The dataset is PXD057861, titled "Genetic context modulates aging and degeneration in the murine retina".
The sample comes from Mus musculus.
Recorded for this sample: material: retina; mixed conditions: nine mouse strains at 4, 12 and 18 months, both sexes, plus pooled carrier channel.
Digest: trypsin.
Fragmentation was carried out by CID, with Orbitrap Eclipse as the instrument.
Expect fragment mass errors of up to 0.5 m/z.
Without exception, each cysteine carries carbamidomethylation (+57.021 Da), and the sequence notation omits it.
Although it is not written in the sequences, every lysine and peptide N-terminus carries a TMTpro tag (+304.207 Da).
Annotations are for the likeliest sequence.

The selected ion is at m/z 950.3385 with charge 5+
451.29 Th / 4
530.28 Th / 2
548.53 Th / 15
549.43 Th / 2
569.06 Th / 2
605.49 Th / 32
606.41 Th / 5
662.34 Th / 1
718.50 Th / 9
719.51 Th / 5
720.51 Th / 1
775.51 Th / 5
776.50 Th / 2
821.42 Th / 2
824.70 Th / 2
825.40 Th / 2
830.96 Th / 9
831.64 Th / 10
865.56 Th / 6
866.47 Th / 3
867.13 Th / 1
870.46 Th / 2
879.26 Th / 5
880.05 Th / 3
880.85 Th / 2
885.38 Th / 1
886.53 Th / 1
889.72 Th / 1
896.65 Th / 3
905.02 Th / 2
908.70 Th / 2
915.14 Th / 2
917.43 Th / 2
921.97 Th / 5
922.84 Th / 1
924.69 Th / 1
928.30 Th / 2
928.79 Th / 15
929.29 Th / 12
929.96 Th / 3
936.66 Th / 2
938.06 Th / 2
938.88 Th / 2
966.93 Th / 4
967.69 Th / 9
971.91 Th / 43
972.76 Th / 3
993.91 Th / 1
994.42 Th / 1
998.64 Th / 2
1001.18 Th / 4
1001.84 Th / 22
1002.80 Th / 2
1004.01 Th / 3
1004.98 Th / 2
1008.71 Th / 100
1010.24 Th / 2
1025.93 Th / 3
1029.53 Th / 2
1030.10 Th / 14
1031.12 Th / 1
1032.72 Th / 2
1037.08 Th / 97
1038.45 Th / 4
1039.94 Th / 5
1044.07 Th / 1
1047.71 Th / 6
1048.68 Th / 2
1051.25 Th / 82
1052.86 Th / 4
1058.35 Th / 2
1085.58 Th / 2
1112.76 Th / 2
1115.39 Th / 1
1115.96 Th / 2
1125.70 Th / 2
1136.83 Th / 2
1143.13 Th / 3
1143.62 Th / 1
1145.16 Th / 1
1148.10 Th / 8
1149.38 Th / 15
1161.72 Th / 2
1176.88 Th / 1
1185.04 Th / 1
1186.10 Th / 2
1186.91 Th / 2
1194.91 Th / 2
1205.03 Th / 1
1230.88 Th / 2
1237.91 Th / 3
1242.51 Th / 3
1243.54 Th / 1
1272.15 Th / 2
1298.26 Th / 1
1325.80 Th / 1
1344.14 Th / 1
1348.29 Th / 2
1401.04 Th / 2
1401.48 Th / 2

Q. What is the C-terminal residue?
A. Lysine, written K.

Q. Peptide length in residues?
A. 32 amino acid residues.

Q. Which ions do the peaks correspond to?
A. 451.29 -> y1 | 548.53 -> y2 | 605.49 -> y3 | 718.50 -> y4 | 865.56 -> y5 | 1008.71 -> y15++ | 1030.10 -> y22+++ | 775.51 -> b4 | 830.96 -> b10++ | 1149.38 -> b23+++ | 549.43 -> y2 13C | 606.41 -> y3 13C | 719.51 -> y4 13C | 776.50 -> b4 13C | 866.47 -> y5 13C

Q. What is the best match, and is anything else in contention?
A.
- IDELPEGAVKPPANKYPIFFFGTHETAFLGPK (99%)